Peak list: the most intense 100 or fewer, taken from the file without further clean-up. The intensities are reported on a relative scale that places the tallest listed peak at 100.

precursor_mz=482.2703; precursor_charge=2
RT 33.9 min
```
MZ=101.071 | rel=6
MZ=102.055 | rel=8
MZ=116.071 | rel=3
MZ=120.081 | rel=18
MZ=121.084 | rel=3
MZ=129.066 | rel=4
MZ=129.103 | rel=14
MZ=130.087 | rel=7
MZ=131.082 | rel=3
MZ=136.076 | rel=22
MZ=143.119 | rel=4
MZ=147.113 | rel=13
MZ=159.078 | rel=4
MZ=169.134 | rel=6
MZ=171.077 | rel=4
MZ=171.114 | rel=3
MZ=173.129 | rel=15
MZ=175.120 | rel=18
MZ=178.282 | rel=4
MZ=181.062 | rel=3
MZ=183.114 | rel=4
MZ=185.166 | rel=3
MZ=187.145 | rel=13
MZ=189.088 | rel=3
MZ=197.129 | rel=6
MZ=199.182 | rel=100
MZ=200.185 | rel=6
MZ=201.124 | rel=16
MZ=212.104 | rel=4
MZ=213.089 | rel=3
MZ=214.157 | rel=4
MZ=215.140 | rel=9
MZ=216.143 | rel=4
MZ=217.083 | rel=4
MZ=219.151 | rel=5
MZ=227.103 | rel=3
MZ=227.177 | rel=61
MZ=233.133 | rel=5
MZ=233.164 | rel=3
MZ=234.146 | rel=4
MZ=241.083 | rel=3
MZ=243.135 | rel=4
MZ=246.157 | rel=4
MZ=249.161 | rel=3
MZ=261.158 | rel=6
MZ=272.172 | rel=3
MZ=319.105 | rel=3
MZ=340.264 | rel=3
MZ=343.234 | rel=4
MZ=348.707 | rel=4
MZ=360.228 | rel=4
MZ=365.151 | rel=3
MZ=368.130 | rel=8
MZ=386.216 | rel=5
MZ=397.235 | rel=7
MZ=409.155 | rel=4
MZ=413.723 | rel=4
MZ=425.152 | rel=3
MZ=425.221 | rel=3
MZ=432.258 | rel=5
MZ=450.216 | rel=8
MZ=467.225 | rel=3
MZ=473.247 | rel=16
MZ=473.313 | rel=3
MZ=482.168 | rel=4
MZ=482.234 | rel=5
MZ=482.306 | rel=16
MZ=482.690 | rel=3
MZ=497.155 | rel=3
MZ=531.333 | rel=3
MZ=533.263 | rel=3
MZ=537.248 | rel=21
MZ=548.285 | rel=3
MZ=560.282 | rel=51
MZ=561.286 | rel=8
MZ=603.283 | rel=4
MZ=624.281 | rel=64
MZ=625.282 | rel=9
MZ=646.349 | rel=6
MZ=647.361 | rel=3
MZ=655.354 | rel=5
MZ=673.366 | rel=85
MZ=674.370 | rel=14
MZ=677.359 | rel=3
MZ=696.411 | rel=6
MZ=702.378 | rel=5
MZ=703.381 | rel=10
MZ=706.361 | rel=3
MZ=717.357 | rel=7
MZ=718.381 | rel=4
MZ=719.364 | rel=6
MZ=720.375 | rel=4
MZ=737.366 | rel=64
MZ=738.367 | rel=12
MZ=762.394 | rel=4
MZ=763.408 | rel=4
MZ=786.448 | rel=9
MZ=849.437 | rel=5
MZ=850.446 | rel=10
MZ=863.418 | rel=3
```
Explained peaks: 175.120 is y1, 246.157 is y2, 450.216 is y4, 537.248 is y5, 624.281 is y6, 737.366 is y7, 850.446 is y8, 227.177 is b2, 340.264 is b3, 718.381 is b7, 386.216 is y4-CH4SO, 473.247 is y5-CH4SO, 560.282 is y6-CH4SO, 673.366 is y7-CH4SO, 786.448 is y8-CH4SO, 199.182 is a2, 200.185 is a2 isotope, 561.286 is y6-CH4SO isotope, 625.282 is y6 isotope, 674.370 is y7-CH4SO isotope, 738.367 is y7 isotope
Top candidate: LLLSSGM[Oxidation]AR
Match confidence: secure
Mods: oxidation on M7 | Monoisotopic mass: 962.5219 Da | Precursor mass error: +4.3 ppm | Matched intensity: 57% | Bonds covered: 7 of 8 | Measured neutral mass: 962.526 Da | Residues the ladder does not order: G6-M7

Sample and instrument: Enzyme used for proteolysis: trypsin. Spectrometer: Orbitrap Fusion Lumos.